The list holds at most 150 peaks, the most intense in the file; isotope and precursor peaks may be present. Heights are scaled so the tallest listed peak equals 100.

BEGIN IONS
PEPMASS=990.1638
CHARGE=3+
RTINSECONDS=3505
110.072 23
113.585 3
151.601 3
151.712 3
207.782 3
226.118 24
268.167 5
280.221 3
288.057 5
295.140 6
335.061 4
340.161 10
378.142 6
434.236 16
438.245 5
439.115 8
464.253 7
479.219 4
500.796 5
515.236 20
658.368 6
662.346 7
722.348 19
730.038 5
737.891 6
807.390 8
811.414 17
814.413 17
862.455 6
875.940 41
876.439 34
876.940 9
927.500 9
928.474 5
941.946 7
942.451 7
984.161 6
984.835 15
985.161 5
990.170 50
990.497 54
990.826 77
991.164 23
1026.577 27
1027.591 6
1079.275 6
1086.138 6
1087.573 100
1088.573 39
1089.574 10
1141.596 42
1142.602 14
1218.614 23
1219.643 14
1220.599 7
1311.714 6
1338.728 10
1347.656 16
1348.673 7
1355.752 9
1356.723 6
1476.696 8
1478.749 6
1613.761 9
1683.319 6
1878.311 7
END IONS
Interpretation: RWGDSVLLVDLTHEEMPQSIVEATSR
Probability: 99%
Mods: none
Molecular formula: C128H206N36O43S
Calculated monoisotopic mass: 2967.4760 Da
Bonds covered: 13 of 25
From protein: Large ribosomal subunit protein uL4m (MRPL4, Q9BYD3)
Protein positions: 211-236
Species: Homo sapiens
Precursor neutral mass: 2967.470 Da
Annotated peaks: 110.072 [Imm-H]; 226.118 [int PQ]; 434.236 [y4]; 464.253 [b8(2+)]; 515.236 [b4]; 662.346 [y6]; 737.891 [b13-H2O(2+)]; 807.390 [y14(2+)]; 811.414 [b14(2+)]; 814.413 [b7]; 862.455 [y8]; 875.940 [b15(2+)]; 876.439 [b15(2+) isotope]; 876.940 [b15(2+) 2nd isotope]; 927.500 [b8]; 984.161 [p-H2O(3+)]; 990.170 [p(3+)]; 990.497 [p(3+) isotope]; 990.826 [p(3+) 2nd isotope]; 991.164 [p(3+) 3rd isotope]; 1026.577 [b9]; 1087.573 [y10]; 1088.573 [y10 isotope]; 1089.574 [y10 2nd isotope]; 1141.596 [b10]; 1142.602 [b10 isotope]; 1218.614 [y11]; 1347.656 [y12]; 1355.752 [b12]; 1476.696 [y13]; 1613.761 [y14]

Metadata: The sample was taken from Homo sapiens. Enzymatic digestion was performed using trypsin. Fragmented by HCD.